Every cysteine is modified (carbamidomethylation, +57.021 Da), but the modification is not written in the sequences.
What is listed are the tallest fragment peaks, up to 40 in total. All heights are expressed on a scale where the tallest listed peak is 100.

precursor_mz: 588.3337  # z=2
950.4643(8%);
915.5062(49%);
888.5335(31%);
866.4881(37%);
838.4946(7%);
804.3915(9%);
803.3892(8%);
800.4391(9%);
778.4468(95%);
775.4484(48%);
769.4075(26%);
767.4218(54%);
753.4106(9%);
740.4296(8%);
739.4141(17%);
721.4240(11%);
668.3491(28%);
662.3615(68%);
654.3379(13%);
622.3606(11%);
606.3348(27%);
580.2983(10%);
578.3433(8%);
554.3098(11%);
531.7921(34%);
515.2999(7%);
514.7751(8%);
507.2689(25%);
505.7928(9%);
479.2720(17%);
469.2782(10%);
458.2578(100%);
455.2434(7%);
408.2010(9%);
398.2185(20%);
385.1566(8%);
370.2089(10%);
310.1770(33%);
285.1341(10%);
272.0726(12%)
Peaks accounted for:
y2 310.1770
y5 622.3606
y6 721.4240
y7 778.4468
y8 915.5062
y8++ 458.2578
y9++ 531.7921
b3 398.2185
b4 455.2434
b5 554.3098
b6 668.3491
b7 767.4218
b8 866.4881
a8 838.4946
FH internal 285.1341
GVNV internal 370.2089
HGVN internal 408.2010
Candidate: IFHGVNVVYK (confidence 99%)
Monoisotopic mass: 1174.6499 Da; Bond coverage: 8 of 9; Neutral mass: 1174.653 Da; Stretches of unproven order: Y9-K10

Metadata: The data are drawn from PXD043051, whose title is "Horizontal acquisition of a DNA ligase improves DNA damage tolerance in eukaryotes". Taxonomy: Adineta vaga. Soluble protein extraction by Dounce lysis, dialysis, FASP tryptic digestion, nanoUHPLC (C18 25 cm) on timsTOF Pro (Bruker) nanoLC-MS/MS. Sample details: material: whole animal soluble protein extract. The proteins underwent trypsin digestion. The measurements were made on timsTOF Pro.